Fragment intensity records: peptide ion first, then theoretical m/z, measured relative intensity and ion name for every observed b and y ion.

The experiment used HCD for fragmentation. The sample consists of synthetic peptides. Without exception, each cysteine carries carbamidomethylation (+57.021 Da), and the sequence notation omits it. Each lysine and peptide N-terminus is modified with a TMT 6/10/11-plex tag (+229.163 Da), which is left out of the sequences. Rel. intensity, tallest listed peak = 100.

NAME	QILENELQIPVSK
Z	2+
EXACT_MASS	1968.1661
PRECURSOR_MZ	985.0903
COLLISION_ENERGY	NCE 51
MZ | INTENSITY | annotation
358.229 | 100 | b1
376.276 | 8 | y1
463.308 | 14 | y2
471.313 | 40 | b2
562.376 | 2 | y3
584.397 | 18 | b3
659.429 | 9 | y4
713.440 | 16 | b4
827.482 | 12 | b5
956.525 | 7 | b6
1069.609 | 1 | b7

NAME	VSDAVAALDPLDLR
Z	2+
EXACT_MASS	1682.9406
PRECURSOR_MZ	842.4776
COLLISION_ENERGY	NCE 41
MZ | INTENSITY | annotation
175.119 | 28 | y1
288.203 | 100 | y2
329.239 | 16 | b1
403.230 | 4 | y3
416.271 | 6 | b2
531.298 | 46 | b3
602.335 | 29 | b4
613.367 | 92 | y5
701.403 | 21 | b5
772.440 | 17 | b6
843.477 | 12 | b7
956.561 | 3 | b8
983.552 | 1 | y9
1071.588 | 10 | b9
1153.658 | 3 | y11
1355.717 | 1 | y13

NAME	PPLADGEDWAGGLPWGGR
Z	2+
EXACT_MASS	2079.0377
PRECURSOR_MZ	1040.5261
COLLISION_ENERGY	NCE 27
MZ | INTENSITY | annotation
175.119 | 5 | y1
232.140 | 2 | y2
289.162 | 6 | y3
327.223 | 4 | b1
537.360 | 11 | b3
572.294 | 30 | y5
608.397 | 14 | b4
685.378 | 4 | y6
723.424 | 100 | b5
742.399 | 2 | y7
799.421 | 8 | y8
870.458 | 5 | y9
909.488 | 10 | b7
1024.515 | 73 | b8
1056.537 | 74 | y10
1171.564 | 7 | y11
1210.594 | 4 | b9
1281.631 | 5 | b10
1338.653 | 2 | b11
1357.628 | 41 | y13
1395.674 | 4 | b12
1472.655 | 5 | y14
1508.758 | 14 | b13
1543.692 | 4 | y15
1753.829 | 6 | y17

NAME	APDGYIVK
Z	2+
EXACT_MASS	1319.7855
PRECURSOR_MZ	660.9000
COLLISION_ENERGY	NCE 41
MZ | INTENSITY | annotation
301.207 | 100 | b1
376.276 | 79 | y1
398.260 | 3 | b2
475.344 | 61 | y2
510.800 | 1 | y7²⁺
513.287 | 56 | b3
570.308 | 14 | b4
588.428 | 28 | y3
733.372 | 35 | b5
751.492 | 7 | y4
808.513 | 44 | y5
846.456 | 20 | b6
923.540 | 8 | y6
945.524 | 9 | b7
1020.593 | 42 | y7

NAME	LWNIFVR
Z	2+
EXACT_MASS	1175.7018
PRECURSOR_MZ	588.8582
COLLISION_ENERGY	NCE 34
MZ | INTENSITY | annotation
175.119 | 100 | y1
274.187 | 6 | y2
343.254 | 46 | b1
421.256 | 6 | y3
529.334 | 10 | b2
534.340 | 5 | y4
643.377 | 41 | b3
648.383 | 11 | y5
756.461 | 45 | b4
834.462 | 32 | y6
903.529 | 37 | b5
1002.597 | 18 | b6

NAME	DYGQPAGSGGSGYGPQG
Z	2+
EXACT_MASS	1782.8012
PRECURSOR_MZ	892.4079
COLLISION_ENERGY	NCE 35
MZ | INTENSITY | annotation
204.098 | 15 | y2
301.151 | 66 | y3
345.197 | 24 | b1
358.172 | 34 | y4
508.260 | 13 | b2
521.235 | 4 | y5
565.282 | 24 | b3
578.257 | 2 | y6
693.341 | 100 | b4
790.393 | 8 | b5
861.430 | 21 | b6
918.452 | 11 | b7
1005.484 | 8 | b8
1062.505 | 4 | b9
1091.475 | 4 | y13
1119.527 | 6 | b10
1206.559 | 6 | b11
1263.580 | 13 | b12
1426.644 | 8 | b13
1483.665 | 6 | b14